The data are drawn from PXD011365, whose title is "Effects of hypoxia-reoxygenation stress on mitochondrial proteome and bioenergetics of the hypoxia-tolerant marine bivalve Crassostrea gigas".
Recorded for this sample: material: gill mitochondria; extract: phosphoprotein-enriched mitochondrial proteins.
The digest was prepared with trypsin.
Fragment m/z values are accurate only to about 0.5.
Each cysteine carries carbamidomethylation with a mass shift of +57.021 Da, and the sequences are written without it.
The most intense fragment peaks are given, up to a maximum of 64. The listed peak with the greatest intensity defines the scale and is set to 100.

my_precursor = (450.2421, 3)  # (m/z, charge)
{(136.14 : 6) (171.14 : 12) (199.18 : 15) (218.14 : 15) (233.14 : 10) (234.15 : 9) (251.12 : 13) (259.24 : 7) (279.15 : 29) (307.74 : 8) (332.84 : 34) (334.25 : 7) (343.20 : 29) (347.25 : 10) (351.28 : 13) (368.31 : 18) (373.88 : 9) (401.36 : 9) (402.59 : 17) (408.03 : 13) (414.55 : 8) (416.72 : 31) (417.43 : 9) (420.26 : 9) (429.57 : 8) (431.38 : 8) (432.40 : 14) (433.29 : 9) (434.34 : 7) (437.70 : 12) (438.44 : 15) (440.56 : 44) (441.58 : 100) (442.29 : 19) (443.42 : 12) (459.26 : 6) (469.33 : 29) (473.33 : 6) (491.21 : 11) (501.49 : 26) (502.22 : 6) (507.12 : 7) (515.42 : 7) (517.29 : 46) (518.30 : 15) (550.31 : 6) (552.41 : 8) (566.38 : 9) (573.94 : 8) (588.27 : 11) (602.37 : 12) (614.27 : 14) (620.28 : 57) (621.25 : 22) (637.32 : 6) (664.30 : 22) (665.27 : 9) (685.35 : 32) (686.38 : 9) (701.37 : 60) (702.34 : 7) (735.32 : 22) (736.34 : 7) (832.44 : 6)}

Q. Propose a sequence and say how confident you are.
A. VKGEAEAFAVEAK (firm)

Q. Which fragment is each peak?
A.
ion	m/z
y2	218.14
y5++	259.24
b6++	307.74
y6++	332.84
b7-H2O++	334.25
b7++	343.20
y3	347.25
y7++	368.31
b8++	416.72
y9-H2O++	459.26
b10++	502.22
y5	517.29
y5 M+1	518.30
b11++	566.38
b6	614.27
y6	664.30
y6 M+1	665.27
b7	685.35
b7 M+1	686.38
y7	735.32
y7 M+1	736.34
b8	832.44

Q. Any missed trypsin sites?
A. The sequence shows 1: after K2.

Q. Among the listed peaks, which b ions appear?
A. b6, b7, b8, b10 and b11.

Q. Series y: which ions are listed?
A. y2, y3, y5, y6 and y7.

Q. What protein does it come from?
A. Band 7 domain-containing protein (A0A8W8L6N7), residues 328 to 340; number of other genes with the same peptide: 1.